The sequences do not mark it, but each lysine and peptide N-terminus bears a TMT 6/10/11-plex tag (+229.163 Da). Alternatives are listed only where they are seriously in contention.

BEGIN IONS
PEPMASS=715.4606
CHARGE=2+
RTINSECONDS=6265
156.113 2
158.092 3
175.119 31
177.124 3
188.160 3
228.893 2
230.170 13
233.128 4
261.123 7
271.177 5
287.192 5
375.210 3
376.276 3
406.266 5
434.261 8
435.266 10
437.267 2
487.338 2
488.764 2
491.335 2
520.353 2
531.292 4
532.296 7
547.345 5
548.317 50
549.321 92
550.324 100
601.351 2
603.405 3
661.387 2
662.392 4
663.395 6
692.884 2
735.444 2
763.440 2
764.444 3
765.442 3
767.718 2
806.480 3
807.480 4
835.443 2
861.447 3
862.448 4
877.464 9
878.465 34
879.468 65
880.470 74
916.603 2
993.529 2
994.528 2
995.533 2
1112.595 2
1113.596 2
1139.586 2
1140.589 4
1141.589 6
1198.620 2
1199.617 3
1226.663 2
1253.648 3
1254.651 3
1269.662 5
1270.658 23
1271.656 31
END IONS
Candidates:
  ANVSLIGAVK - strong, 90%
Chemical formula: C59[13C]8H118N14[15N]2O17 | Error: -0.2 ppm | Backbone bonds with an ion: 4 of 9 | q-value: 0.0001 | Measured neutral mass: 1428.907 Da
Fragment matches: 376.276 -> y1, 603.405 -> y4, 916.603 -> y7, 601.351 -> b4, 230.170 -> tag ion

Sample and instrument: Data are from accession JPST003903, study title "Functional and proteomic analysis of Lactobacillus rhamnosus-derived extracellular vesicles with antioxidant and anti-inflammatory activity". The sample under study is from Lacticaseibacillus rhamnosus. The sample: strain: BS-Pro-8 (KCTC 15876BP); material: bacterial vesicles (extracellular vesicles and cell-derived vesicles, pooled); method: TMT 6-plex, nano-LC C18, Orbitrap Exploris 480; tmt channels: extracellular vesicles and cell-derived vesicles. Enzyme used for proteolysis: trypsin. Fragmentation by HCD.